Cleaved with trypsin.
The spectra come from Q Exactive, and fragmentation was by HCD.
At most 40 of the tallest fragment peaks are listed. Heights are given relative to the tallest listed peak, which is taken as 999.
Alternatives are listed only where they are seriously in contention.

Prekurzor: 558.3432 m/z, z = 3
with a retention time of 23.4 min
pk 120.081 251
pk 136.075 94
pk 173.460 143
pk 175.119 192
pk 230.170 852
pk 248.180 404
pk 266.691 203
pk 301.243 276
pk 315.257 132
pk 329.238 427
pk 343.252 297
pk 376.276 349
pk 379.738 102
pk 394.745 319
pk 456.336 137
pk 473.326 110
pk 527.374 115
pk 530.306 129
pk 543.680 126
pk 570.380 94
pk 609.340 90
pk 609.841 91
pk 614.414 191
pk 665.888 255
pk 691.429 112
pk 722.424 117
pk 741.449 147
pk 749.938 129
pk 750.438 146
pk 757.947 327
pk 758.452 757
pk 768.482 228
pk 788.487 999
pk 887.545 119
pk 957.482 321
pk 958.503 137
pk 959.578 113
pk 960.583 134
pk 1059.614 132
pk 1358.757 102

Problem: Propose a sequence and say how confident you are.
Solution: (tmt)-LIASPGFPEK(tmt)R, probability 99%

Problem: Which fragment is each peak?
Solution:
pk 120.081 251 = imm(F)
pk 136.075 94 = unassigned
pk 173.460 143 = unassigned
pk 175.119 192 = y1
pk 230.170 852 = tag ion
pk 248.180 404 = unassigned
pk 266.691 203 = y2++
pk 301.243 276 = unassigned
pk 315.257 132 = a1
pk 329.238 427 = unassigned
pk 343.252 297 = b1
pk 376.276 349 = unassigned
pk 379.738 102 = y4++
pk 394.745 319 = unassigned
pk 456.336 137 = b2
pk 473.326 110 = unassigned
pk 527.374 115 = b3
pk 530.306 129 = y7++
pk 543.680 126 = unassigned
pk 570.380 94 = unassigned
pk 609.340 90 = y9++
pk 609.841 91 = y9++ isotope
pk 614.414 191 = b4
pk 665.888 255 = y10++
pk 691.429 112 = unassigned
pk 722.424 117 = unassigned
pk 741.449 147 = y4-NH3
pk 749.938 129 = unassigned
pk 750.438 146 = unassigned
pk 757.947 327 = unassigned
pk 758.452 757 = unassigned
pk 768.482 228 = b6
pk 788.487 999 = unassigned
pk 887.545 119 = unassigned
pk 957.482 321 = unassigned
pk 958.503 137 = unassigned
pk 959.578 113 = unassigned
pk 960.583 134 = unassigned
pk 1059.614 132 = y7
pk 1358.757 102 = unassigned

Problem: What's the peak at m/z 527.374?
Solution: Ion: b3. m/z: 527.374. Corresponds to the first 3 residues (LIA), charge 1+.